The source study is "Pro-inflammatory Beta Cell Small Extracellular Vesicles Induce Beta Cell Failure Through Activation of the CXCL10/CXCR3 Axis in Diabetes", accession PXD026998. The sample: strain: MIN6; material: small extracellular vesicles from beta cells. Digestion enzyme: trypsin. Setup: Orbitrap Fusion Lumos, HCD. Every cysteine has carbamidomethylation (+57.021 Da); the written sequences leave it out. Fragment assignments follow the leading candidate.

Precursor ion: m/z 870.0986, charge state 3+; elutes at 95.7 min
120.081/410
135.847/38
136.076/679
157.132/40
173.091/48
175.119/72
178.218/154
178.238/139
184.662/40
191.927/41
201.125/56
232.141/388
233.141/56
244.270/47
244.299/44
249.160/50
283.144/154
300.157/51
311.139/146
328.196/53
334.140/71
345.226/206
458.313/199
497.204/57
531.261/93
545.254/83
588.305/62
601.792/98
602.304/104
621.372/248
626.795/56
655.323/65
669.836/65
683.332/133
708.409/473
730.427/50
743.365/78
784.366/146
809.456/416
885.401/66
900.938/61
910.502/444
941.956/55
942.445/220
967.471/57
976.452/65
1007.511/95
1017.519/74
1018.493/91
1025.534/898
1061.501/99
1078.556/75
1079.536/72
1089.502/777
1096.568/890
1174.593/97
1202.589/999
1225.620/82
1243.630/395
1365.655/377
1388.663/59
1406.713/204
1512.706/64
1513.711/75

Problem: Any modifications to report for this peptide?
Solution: Nope.

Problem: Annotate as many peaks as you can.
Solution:
immonium F	120.08
immonium Y	136.08
a2	157.13
y1	175.12
y2	232.14
int(YF-CO)	283.14
b3	300.16
int(YF)	311.14
y3-NH3	328.20
int(FAD)	334.14
y3	345.23
y4	458.31
int(YFAD)	497.20
b10^2	545.25
b11^2	601.79
y5	621.37
b6	655.32
b12^2	683.33
y6	708.41
b7	784.37
y7	809.46
b8	885.40
y8	910.50
b9	942.45
y9-H2O	1007.51
y9	1025.53
y10-H2O	1078.56
y10-NH3	1079.54
b10	1089.50
y10	1096.57
a11	1174.59
b11	1202.59
y11-H2O	1225.62
y11	1243.63
b12	1365.66
y12	1406.71
b13	1512.71
b13 iso1	1513.71

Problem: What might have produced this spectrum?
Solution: ALDFHAETGFIYFADTTSYLIGR (0.99)

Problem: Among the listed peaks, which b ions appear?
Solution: b3, b6, b7, b8, b9, b10, b11, b12 and b13.